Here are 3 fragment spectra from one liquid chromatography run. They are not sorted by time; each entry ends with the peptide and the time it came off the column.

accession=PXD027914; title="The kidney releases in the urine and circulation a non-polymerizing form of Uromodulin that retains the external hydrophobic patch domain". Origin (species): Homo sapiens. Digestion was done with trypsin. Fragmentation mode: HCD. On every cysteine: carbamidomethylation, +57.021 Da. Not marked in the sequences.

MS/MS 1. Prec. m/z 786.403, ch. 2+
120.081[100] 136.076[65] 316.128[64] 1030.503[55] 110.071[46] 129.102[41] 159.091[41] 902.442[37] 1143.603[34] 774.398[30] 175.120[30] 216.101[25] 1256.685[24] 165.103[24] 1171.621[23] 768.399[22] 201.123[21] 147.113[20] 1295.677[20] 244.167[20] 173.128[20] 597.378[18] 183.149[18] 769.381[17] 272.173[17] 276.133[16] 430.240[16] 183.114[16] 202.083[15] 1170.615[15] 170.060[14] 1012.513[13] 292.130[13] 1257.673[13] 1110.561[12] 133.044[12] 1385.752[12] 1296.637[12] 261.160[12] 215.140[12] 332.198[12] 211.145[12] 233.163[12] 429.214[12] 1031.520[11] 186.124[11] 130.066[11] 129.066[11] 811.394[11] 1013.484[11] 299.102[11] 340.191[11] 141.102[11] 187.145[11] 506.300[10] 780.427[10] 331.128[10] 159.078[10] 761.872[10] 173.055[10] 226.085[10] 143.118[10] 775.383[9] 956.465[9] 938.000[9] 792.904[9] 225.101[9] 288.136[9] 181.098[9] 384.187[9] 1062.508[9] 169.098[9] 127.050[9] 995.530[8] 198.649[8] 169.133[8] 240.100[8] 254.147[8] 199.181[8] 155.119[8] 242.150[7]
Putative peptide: WELLQQMNVGTRP - 0.99
Ion assignments:
316.128: b2
1030.503: y9
159.091: Imm-W
902.442: y8
1143.603: y10
774.398: y7
1256.685: y11
272.173: y2
430.240: y4
1012.513: y9-18
429.214: b3
1013.484: y9-17
288.136: a2
Recorded at 93.8 min

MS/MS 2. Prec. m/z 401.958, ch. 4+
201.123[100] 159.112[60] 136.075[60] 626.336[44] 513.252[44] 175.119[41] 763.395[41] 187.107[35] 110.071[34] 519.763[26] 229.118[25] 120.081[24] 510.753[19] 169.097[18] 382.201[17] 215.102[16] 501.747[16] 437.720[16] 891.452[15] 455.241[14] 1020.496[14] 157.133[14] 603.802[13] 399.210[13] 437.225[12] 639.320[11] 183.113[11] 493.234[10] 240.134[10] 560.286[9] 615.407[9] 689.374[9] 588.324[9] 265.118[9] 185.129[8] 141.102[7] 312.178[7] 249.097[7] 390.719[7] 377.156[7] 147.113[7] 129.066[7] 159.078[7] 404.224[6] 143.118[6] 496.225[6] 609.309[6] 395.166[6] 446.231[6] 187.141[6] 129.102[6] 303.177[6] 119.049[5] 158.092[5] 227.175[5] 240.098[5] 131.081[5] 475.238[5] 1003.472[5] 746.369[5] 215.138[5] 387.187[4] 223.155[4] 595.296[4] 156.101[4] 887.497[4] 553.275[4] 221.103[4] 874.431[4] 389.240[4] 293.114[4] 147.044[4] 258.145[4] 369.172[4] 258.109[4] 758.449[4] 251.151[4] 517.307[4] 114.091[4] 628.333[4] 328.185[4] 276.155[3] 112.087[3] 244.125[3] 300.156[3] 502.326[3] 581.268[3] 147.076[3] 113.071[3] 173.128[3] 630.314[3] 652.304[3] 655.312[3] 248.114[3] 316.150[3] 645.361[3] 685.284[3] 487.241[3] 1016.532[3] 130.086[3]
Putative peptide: VDLASVEQHINSHR - 0.99
Ion assignments:
201.123: internal DL-28
626.336: y5
513.252: y4
175.119: y1
763.395: y6
187.107: a2
110.071: Imm-H
229.118: internal DL
510.753: y8(2+)
382.201: y6(2+)
215.102: b2
501.747: y8-18(2+)
437.720: y7-17(2+)
891.452: y7
1020.496: y8
157.133: internal LA-28
399.210: y3
437.225: y7-18(2+)
639.320: y11(2+)
240.134: internal ASV-18
560.286: y9(2+)
185.129: internal LA
312.178: y2
377.156: internal EQH-18
159.078: internal AS
496.225: y4-17
609.309: y5-17
395.166: internal EQH
446.231: y7(2+)
158.092: y1-17
240.098: internal EQ-18
131.081: internal AS-28
1003.472: y8-17
746.369: y6-17
387.187: internal DLAS
223.155: internal HI-28
595.296: b11-17(2+)
874.431: y7-17
258.145: internal ASV
258.109: internal EQ
251.151: internal HI
328.185: b3
112.087: Imm-R-17
300.156: internal DLA
630.314: y11-18(2+)
316.150: internal SVE
Recorded at 45.5 min

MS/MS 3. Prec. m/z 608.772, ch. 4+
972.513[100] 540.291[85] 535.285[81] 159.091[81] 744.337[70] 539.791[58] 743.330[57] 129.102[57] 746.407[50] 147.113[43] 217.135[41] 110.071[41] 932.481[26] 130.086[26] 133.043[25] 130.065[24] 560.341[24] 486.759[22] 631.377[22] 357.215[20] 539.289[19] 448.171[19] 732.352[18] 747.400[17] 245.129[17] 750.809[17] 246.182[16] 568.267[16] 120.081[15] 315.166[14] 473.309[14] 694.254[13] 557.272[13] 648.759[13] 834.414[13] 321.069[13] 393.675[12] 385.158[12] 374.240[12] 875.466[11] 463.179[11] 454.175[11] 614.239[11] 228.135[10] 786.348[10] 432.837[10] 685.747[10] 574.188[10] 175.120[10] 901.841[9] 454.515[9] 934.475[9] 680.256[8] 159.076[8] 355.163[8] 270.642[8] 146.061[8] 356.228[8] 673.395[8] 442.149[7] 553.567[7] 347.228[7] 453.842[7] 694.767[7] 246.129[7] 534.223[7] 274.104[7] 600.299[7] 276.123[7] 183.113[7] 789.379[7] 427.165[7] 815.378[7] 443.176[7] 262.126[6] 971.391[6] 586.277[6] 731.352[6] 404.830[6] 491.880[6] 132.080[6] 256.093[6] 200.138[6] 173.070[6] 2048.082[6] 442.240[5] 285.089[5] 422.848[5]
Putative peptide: KACAHW(+31.99)SGHCCLWDASVQVK - 0.90
Ion assignments:
159.091: Imm-W
743.330: y12-17(2+)
129.102: y1-18
746.407: y7
147.113: y1
110.071: Imm-H
932.481: y8
130.086: y1-17
133.043: Imm-C(cam)
560.341: y5
631.377: y6
357.215: y3-17
750.809: b12(2+)
246.182: y2
568.267: b5
315.166: internal SVQ
473.309: y4
694.254: b11(2+)
393.675: b6(2+)
385.158: b6-17(2+)
374.240: y3
463.179: b11(3+)
614.239: b10(2+)
786.348: b6
685.747: b11-17(2+)
356.228: y3-18
442.149: internal SGHC
534.223: b9(2+)
274.104: internal DAS
276.123: b5-17(2+)
183.113: b2-17
971.391: b16-18(2+)
256.093: internal DAS-18
200.138: b2
Recorded at 33.1 min